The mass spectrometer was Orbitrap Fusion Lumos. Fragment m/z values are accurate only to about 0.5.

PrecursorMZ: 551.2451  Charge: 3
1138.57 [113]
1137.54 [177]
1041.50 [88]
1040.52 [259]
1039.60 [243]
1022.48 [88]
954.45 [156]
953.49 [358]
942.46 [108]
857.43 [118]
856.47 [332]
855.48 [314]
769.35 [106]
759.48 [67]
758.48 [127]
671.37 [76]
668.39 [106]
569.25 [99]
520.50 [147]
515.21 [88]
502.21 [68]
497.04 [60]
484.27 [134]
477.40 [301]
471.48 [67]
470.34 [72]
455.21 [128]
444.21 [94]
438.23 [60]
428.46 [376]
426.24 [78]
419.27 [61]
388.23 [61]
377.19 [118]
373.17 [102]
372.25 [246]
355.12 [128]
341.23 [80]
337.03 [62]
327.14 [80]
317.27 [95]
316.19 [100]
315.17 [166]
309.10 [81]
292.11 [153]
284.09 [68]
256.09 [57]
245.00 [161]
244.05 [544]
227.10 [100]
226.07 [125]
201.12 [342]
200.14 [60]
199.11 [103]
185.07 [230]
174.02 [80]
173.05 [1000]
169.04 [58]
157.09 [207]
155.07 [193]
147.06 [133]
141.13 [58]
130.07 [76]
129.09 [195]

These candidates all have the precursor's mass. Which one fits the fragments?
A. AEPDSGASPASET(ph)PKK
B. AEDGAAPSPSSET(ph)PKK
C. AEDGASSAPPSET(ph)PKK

Option B, AEDGAAPSPSSET(ph)PKK.

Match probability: 0.90
Fragment matches:
m/z 173.05: a2
m/z 428.46: y8-98^2
m/z 953.49: y8
m/z 201.12: b2
m/z 856.47: y7
m/z 855.48: y8-98
m/z 477.40: y8^2
m/z 1040.52: y9
m/z 372.25: y3
m/z 1039.60: y10-98
m/z 129.09: y1-18
m/z 1137.54: y10
m/z 954.45: y8 isotope
m/z 147.06: y1
m/z 355.12: b4-18
m/z 758.48: y7-98
m/z 857.43: y7 isotope
m/z 1138.57: y10 isotope
m/z 942.46: y9-98 or a11
m/z 769.35: y6
m/z 569.25: y10^2
m/z 444.21: b5
m/z 1022.48: y9-18
m/z 515.21: b6
m/z 1041.50: y9 isotope
m/z 341.23: b8-18^2
m/z 426.24: b5-18
m/z 671.37: y6-98
m/z 759.48: y7-98 isotope